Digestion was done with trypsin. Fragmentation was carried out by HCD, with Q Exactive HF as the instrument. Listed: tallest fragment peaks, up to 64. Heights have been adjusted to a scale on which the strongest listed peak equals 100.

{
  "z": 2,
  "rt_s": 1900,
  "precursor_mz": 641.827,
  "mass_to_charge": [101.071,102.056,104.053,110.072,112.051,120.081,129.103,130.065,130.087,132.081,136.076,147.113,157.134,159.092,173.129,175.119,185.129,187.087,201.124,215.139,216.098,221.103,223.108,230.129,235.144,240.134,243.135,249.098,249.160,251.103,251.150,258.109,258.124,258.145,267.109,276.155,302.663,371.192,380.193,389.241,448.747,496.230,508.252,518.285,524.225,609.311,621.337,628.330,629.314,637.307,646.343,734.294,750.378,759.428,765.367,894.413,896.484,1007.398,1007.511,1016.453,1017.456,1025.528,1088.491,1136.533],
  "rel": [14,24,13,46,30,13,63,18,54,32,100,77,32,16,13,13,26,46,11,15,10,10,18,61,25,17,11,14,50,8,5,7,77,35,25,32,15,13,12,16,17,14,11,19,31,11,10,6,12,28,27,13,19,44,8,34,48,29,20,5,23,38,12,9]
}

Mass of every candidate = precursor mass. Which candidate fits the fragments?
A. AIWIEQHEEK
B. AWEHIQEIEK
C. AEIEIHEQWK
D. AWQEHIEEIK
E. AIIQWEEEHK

B, sequence AWEHIQEIEK. Number of matched b and y ions: 5 for A, 15 for B, 2 for C, 8 for D and 3 for E.

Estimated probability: 0.99
Labelled peaks: 147.113 y1, 276.155 y2, 389.241 y3, 518.285 y4, 646.343 y5, 759.428 y6, 896.484 y7, 448.747 y7++, 1025.528 y8, 258.124 b2, 524.225 b4, 637.307 b5, 765.367 b6, 894.413 b7, 1136.533 b9, 129.103 y1-H2O, 130.087 y1-NH3, 258.145 y2-H2O, 628.330 y5-H2O, 629.314 y5-NH3, 230.129 a2, 496.230 a4, 609.311 a5, 215.139 int(EI-CO), 243.135 int(EI), 249.098 int(EH-H2O), 251.150 int(HI), 258.109 int(QE), 267.109 int(EH), 371.192 int(IQE), 380.193 int(EHI), 508.252 int(EHIQ), 101.071 imm. Q, 102.056 imm. E, 110.072 imm. H, 159.092 imm. W